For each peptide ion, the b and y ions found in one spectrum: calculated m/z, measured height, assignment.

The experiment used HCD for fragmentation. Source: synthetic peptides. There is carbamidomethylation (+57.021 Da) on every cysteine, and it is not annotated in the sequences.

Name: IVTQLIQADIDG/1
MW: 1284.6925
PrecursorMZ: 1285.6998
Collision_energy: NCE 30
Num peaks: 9
213.160 23 b2
314.207 9 b3
442.266 88 b4
555.350 100 b5
618.273 5 y6
668.434 35 b6
796.493 7 b7
867.530 14 b8
982.557 8 b9

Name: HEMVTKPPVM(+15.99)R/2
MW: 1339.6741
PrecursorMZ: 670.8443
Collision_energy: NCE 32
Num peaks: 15
175.119 8 y1
267.109 100 b2
398.149 35 b3
497.218 46 b4
518.276 4 y4
537.794 12 y9^2
598.265 14 b5
602.315 13 y10^2
615.328 78 y5
726.360 21 b6
743.423 13 y6
844.471 31 y7
943.539 18 y8
1074.580 35 y9
1203.622 6 y10

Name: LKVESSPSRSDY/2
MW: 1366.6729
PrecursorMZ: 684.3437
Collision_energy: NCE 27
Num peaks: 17
182.081 1 y1
242.186 51 b2
341.255 24 b3
470.297 10 b4
492.777 3 b9^2
536.293 2 b10^2
557.329 5 b5
563.754 1 y10^2
593.807 24 b11^2
627.273 2 y5
627.802 39 y11^2
644.361 8 b6
724.326 33 y6
811.358 21 y7
898.390 43 y8
1027.433 60 y9
1126.501 100 y10

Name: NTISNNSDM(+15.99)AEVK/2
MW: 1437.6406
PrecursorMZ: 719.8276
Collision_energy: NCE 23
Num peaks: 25
147.113 15 y1
216.098 50 b2
246.181 17 y2
329.182 36 b3
375.224 7 y3
416.214 15 b4
446.261 6 y4
530.257 2 b5
555.740 5 y10^2
593.296 5 y5
612.282 47 y11^2
644.300 6 b6
662.806 8 y12^2
708.323 9 y6
731.332 2 b7
795.355 17 y7
846.359 2 b8
909.398 15 y8
993.394 1 b9
1023.441 21 y9
1064.431 2 b10
1110.473 100 y10
1193.474 4 b11
1223.557 21 y11
1292.542 4 b12

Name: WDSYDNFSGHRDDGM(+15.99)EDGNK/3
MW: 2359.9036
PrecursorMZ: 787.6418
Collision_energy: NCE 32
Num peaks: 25
147.113 28 y1
261.156 13 y2
302.114 81 b2
318.177 92 y3
389.146 36 b3
433.204 19 y4
562.247 4 y5
576.733 4 y10^2
645.262 21 y11^2
667.236 6 b5
673.773 17 y12^2
717.289 40 y13^2
766.304 47 y7
781.279 4 b6
790.823 34 y14^2
798.311 6 b13^2
847.845 57 y15^2
881.331 13 y8
905.358 62 y16^2
986.890 34 y17^2
1015.379 11 b8
1022.374 30 b17^2
1030.406 100 y18^2
1087.919 72 y19^2
1107.906 6 b19^2

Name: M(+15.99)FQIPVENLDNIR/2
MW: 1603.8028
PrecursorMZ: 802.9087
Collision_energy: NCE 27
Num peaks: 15
175.119 2 y1
295.111 14 b2
402.246 3 y3
423.170 59 b3
517.273 2 y4
535.285 5 y9^2
536.254 22 b4
591.828 2 y10^2
630.357 1 y5
744.400 4 y6
873.442 4 y7
972.511 2 y8
1069.564 100 y9
1182.648 10 y10
1310.706 4 y11